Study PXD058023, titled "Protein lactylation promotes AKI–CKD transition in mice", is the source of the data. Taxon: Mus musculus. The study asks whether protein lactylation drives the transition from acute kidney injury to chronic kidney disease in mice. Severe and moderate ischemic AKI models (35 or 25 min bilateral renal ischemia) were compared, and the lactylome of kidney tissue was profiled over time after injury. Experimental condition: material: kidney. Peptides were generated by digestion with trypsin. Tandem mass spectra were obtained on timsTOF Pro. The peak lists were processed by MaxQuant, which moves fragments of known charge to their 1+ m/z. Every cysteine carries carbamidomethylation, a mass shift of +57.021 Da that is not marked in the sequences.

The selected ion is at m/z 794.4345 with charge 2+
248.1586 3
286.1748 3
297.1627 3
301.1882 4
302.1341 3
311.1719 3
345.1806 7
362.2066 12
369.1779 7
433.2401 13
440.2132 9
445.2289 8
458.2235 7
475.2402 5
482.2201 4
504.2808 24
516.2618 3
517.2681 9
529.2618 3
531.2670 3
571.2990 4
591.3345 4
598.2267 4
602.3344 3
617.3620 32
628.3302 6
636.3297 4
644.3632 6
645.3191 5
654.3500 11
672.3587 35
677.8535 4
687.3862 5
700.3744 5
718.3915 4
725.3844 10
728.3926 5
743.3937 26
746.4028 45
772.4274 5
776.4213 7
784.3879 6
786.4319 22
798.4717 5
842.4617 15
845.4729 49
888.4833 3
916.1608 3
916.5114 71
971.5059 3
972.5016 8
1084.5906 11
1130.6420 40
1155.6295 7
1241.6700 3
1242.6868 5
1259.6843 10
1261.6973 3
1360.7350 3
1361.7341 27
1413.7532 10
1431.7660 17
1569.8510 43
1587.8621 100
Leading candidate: GVATEK(hib)AVELAANTK [probable]
Matched intensity: 73%
Cleavages seen: 12 of 14
Protein: Transketolase (Tkt, P40142)
Residues: 451-465
Taxon: Mus musculus
Observed mass: 1586.854 Da
Specificity: one end was not made by the enzyme
Ion assignments:
m/z 248.1586: y2
m/z 362.2066: y3
m/z 433.2401: y4
m/z 504.2808: y5
m/z 617.3620: y6
m/z 746.4028: y7
m/z 845.4729: y8
m/z 916.5114: y9
m/z 1130.6420: y10
m/z 1259.6843: y11
m/z 1360.7350: y12
m/z 1431.7660: y13
m/z 458.2235: b5
m/z 672.3587: b6
m/z 743.3937: b7
m/z 842.4617: b8
m/z 971.5059: b9
m/z 1084.5906: b10
m/z 1155.6295: b11
m/z 345.1806: y3-NH3
m/z 728.3926: y7-H2O
m/z 1241.6700: y11-H2O
m/z 1413.7532: y13-H2O
m/z 311.1719: b4-H2O
m/z 440.2132: b5-H2O
m/z 654.3500: b6-H2O
m/z 725.3844: b7-H2O
m/z 644.3632: a6
m/z 1587.8621: p
m/z 286.1748: int K(hib)A
m/z 302.1341: int ATE
m/z 445.2289: int TEK(hib)